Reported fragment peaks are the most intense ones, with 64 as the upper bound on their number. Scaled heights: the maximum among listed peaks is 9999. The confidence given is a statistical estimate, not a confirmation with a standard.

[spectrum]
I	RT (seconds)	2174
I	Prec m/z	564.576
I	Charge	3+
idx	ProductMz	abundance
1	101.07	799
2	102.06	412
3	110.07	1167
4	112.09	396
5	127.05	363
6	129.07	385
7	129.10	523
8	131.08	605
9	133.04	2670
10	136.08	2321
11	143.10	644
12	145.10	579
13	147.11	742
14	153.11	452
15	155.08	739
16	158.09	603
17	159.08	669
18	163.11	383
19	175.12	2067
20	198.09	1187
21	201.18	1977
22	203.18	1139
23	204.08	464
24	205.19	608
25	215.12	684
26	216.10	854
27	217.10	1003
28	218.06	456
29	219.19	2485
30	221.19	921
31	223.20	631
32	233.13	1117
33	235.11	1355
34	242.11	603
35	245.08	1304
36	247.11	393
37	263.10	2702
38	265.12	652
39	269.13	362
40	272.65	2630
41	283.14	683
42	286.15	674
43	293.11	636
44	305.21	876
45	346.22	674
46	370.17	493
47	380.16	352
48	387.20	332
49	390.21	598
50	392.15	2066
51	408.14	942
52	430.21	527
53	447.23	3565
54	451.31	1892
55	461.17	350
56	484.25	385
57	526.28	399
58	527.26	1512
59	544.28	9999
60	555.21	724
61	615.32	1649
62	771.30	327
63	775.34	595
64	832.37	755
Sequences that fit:
#1 FDEYFSAGC[Carbamidomethyl]APGSQR, probability 0.99
PTMs: carbamidomethylation on C9 | Calculated mass: 1690.7046 Da | Cleavages seen: 9 of 14 | Residues whose order the peaks leave open: F1-D2, F5-A7, G8-C9, S13-Q14
What each peak is:
Imm-Q: 101.07
Imm-E: 102.06
Imm-R-NH3: 112.09
internal AG: 129.07
internal SA-CO: 131.08
Imm-C(cam): 133.04
Imm-Y: 136.08
internal PG: 155.08
y_1-NH3: 158.09
internal SA: 159.08
y_1: 175.12
internal SQ-H2O: 198.09
internal SQ: 216.10
internal GC[Carbamidomethyl]: 218.06
a_2: 235.11
internal PGS: 242.11
internal DE: 245.08
b_2: 263.10
internal EY-CO: 265.12
y_5++: 272.65
y_2-NH3: 286.15
internal EY: 293.11
internal PGSQ: 370.17
y_3: 390.21
b_3: 392.15
internal DEY: 408.14
y_4-NH3: 430.21
y_4: 447.23
y_5-H2O: 526.28
y_5-NH3: 527.26
y_5: 544.28
b_4: 555.21
y_6: 615.32
b_6-H2O: 771.30
y_8: 832.37

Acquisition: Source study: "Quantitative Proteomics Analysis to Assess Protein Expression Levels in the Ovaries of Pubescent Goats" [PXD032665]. The sample material stems from Capra hircus. Conditions of this sample: strain: Anhui white goat; material: ovary; itraq mix: prepubertal and pubertal ovaries. Cleaved with trypsin. Spectrometer: Q Exactive HF.